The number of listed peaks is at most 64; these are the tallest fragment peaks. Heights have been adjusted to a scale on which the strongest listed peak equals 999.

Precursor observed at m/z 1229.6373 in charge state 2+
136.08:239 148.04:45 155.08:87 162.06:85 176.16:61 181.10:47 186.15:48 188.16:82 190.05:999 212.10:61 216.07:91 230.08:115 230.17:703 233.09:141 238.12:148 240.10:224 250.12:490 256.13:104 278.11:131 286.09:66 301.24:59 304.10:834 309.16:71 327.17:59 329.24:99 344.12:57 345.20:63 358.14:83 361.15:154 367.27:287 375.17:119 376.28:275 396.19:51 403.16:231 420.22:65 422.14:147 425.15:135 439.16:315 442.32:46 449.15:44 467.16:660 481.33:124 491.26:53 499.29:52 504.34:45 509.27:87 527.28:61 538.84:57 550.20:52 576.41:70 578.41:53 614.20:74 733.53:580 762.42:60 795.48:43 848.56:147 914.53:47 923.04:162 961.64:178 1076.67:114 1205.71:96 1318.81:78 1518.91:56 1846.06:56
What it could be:
- [Acetyl]-M[Oxidation]NYM[Oxidation]PGTASLIEDIDK[TMT6plex]K[TMT6plex] (firm, 99%)
Mods: acetylation on the N-terminus, oxidation on M1, oxidation on M4, a TMT 6/10/11-plex tag on K16 and a TMT 6/10/11-plex tag on K17 | Molecular formula: C101[13C]8H178N22[15N]2O35S2 | Intensity explained: 74% | Backbone bonds with an ion: 13 of 16 | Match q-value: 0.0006 | Taxon: Mus musculus | Order taken from the database: P5-T7, S9-L10
Explained peaks: 376.28: y1, 733.53: y2, 848.56: y3, 961.64: y4, 1076.67: y5, 1205.71: y6, 1318.81: y7, 1518.91: y9, 795.48: y10++, 923.04: y13++, 190.05: b1, 304.10: b2, 467.16: b3, 614.20: b4, 914.53: y13-NH3++, 240.10: b2-CH4SO, 286.09: b2-H2O, 403.16: b3-CH4SO, 449.15: b3-H2O, 550.20: b4-CH4SO, 162.06: a1, 439.16: a3, 155.08: internal PG, 238.12: internal PGT-H2O, 250.12: internal NY-CO, 256.13: internal PGT, 278.11: internal NY, 327.17: internal PGTA, 425.15: internal NYM[Oxidation], 527.28: internal PGTASL, 136.08: imm Y, 230.17: intact tag

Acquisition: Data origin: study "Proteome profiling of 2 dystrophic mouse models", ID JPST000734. The sample material stems from Mus musculus. Conditions of this sample: strain: C57BL/6 background; material: tibialis anterior muscle; health: mixed: healthy and Duchenne muscular dystrophy models; time: 16 weeks of age; multiplexed genotypes: wild type, mdx, mdx52 (3 mice each); fraction: IEF fraction 22. Protein digestion was performed with trypsin. Instrument used: Q Exactive. Fragmentation used: HCD.